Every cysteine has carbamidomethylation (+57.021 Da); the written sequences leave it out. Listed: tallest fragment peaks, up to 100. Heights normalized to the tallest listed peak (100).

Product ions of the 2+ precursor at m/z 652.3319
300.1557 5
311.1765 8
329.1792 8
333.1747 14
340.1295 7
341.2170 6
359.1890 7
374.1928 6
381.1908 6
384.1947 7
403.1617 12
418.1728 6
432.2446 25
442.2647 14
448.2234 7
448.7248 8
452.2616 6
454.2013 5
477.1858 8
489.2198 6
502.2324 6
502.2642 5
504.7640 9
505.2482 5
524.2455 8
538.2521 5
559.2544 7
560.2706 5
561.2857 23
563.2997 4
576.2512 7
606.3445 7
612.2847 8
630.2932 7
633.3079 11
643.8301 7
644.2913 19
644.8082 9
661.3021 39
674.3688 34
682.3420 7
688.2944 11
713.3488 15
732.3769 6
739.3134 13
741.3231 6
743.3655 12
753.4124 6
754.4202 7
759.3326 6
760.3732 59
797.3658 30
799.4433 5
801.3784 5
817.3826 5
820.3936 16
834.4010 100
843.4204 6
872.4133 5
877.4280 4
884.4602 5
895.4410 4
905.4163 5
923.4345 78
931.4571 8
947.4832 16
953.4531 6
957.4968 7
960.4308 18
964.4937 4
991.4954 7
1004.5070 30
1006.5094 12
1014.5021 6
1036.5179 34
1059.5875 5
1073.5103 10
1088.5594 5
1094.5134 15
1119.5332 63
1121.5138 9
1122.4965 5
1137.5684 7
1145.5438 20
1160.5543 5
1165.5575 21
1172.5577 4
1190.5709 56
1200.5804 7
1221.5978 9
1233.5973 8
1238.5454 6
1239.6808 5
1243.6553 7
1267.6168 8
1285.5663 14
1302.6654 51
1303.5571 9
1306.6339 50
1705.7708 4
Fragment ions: 300.1557 b_3, 329.1792 y_6-NH3 2+, 333.1747 y_3, 403.1617 internal-CLE, 432.2446 y_4, 502.2324 internal-CLEV, 560.2706 y_10 2+, 561.2857 y_5, 612.2847 b_6-H2O, 630.2932 b_6, 674.3688 y_6, 743.3655 b_7, 817.3826 y_7-NH3, 834.4010 y_7, 872.4133 b_8, 947.4832 y_8, 1004.5070 y_9, 1119.5332 y_10, 1172.5577 y_11-H2O, 1190.5709 y_11
Putative peptide: IADGLCLEVEGK 0.99
Monoisotopic mass: 1302.6490 Da
Mass error: +0.2 ppm
Bonds covered: 9 of 11
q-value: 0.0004
Protein's organism: Mus musculus
Observed mass: 1302.649 Da

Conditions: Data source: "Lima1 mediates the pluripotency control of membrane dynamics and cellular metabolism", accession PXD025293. The origin of the sample is Mus musculus. Sample conditions: treatment: proximity-dependent biotinylation of Lima1 interactors; extract: anti-biotin antibody enrichment of biotinylated peptides. The sample was digested using trypsin. Instrument: timsTOF Pro. The software merged each recognised isotope cluster into one peak at charge 1.